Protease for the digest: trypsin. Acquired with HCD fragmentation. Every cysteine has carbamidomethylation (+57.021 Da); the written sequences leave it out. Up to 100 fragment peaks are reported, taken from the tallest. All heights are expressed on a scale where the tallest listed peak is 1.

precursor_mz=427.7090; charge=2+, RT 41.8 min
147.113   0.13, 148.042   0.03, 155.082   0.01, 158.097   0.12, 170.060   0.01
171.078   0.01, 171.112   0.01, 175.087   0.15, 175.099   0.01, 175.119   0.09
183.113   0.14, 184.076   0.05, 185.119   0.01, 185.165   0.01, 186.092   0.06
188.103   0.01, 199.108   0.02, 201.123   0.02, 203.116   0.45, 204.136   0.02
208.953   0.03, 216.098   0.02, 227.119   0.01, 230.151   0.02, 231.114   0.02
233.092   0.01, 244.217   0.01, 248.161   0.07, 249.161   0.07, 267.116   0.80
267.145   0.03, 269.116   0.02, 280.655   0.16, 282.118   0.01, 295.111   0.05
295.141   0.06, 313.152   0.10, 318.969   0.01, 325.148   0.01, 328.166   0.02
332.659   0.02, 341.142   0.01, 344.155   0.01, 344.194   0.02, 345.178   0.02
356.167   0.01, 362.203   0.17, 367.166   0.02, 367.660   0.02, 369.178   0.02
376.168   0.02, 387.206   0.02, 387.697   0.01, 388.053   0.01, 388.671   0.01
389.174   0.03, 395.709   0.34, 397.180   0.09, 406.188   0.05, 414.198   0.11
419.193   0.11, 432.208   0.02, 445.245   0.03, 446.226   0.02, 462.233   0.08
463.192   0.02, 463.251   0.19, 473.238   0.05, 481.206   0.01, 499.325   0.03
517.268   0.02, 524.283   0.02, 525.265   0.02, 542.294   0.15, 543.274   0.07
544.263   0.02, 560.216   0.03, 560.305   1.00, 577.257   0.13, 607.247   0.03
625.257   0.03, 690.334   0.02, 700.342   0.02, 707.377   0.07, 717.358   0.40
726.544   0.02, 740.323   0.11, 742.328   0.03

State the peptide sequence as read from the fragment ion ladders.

The 2+ precursor ion, m/z 427.7090, has neutral mass 853.403 Da.

In the y series, reading runs from the C-terminus and begins at water plus a proton (19.018):
y1 147.113: +128.095 = K
y2 248.161: +101.048 = T
y3 362.203: +114.042 = N
y4 463.251: +101.048 = T
y5 560.305: +97.054 = P
y6 707.377: +147.072 = F
From the last y ion to the whole peptide (MH+): 147.03 = M(+15.99)

Result: M[Oxidation]FPTNTK, 853.400 Da (calculated).

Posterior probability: 0.99
Explained peaks:
| m/z | ion |
|---|---|
| 147.113 | y1 |
| 171.112 | internal-PT-CO |
| 188.103 | internal-TN-CO |
| 199.108 | internal-PT |
| 216.098 | internal-TN |
| 230.151 | y2-H2O |
| 231.114 | b2-CH4SO |
| 248.161 | y2 |
| 267.116 | a2 |
| 280.655 | y5++ |
| 295.111 | b2 |
| 295.141 | internal-PTN-H2O |
| 313.152 | internal-PTN |
| 328.166 | b3-CH4SO |
| 344.194 | y3-H2O |
| 345.178 | y3-NH3 |
| 362.203 | y3 |
| 395.709 | p-CH4SO++ |
| 414.198 | internal-PTNT |
| 419.193 | p-NH3++ |
| 445.245 | y4-H2O |
| 446.226 | y4-NH3 |
| 463.251 | y4 |
| 542.294 | y5-H2O |
| 543.274 | y5-NH3 |
| 560.305 | y5 |
| 707.377 | y6 |